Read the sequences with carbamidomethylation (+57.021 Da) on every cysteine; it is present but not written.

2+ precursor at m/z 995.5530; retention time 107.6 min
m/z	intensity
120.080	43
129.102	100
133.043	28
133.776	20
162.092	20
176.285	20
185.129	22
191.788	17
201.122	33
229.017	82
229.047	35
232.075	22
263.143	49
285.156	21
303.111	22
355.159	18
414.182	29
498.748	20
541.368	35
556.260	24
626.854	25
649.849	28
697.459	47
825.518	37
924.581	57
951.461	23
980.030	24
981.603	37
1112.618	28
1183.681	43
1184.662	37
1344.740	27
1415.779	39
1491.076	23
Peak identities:
m/z 133.043: imm(C(cam))
m/z 263.143: y2
m/z 285.156: int. GVGA
m/z 303.111: int. ACA
m/z 541.368: b5
m/z 697.459: b7
m/z 825.518: b9
m/z 924.581: b10
m/z 981.603: b11
m/z 1183.681: b13
Putative IDs: {"KITVVGVGAVGMACAISILM": "90%"}
Modifications: only the fixed ones
Chemical formula: C87H156N22O24S3
Theoretical neutral mass: 1989.0825 Da
Cleavages seen: 7 of 19
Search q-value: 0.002
Neutral mass: 1989.091 Da
Residues whose order the peaks leave open: K1-V5, G6-V7, G8-A9, M12-A13, C14-I18, L19-M20

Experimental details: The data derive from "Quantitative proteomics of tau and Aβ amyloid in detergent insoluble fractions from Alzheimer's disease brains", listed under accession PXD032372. Biological source: Homo sapiens. Recorded for this sample: material: frontal cortex; clinical group: Alzheimer's disease. Protease for the digest: Lys-N. Peptides were fragmented with HCD and the spectra were recorded on Orbitrap Eclipse.